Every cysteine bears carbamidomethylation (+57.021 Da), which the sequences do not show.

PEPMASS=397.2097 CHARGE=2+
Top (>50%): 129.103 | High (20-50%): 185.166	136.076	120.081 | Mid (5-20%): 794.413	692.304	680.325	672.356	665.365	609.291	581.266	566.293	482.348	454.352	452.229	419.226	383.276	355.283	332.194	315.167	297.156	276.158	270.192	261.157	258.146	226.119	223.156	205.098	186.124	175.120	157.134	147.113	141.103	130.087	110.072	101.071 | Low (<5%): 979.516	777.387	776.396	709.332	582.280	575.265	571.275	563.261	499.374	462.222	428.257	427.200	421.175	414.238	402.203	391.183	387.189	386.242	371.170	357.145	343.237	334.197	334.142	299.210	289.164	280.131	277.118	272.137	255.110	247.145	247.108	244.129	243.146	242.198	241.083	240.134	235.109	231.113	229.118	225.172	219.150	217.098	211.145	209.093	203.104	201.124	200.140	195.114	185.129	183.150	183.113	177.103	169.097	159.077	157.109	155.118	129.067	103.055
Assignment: IAGFEEK
Assignment confidence: toss-up
Competing matches: IAFADEK - long shot
The evidence is split between these peptides.
Measured neutral mass: 792.405 Da
Assignments (best match): imm F at 120.08, y1-H2O at 129.10, y1-NH3 at 130.09, y1 at 147.11, a2 at 157.13, b2 at 185.13, y2-H2O at 258.15, y2 at 276.16, y3-H2O at 387.19, y5 at 609.29, y6 at 680.33
Likely co-fragmented peptide: VIGKEVFSANK/3 at m/z 397.90, with y2 at 261.16, y3 at 332.19, y4 at 419.23, y5 at 566.29, y6 at 665.37, y7 at 794.41

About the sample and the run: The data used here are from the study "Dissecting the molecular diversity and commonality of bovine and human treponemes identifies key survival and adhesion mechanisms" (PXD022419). Recorded for this sample: material: cell pellet. Protease for the digest: trypsin. Data acquired on Q Exactive.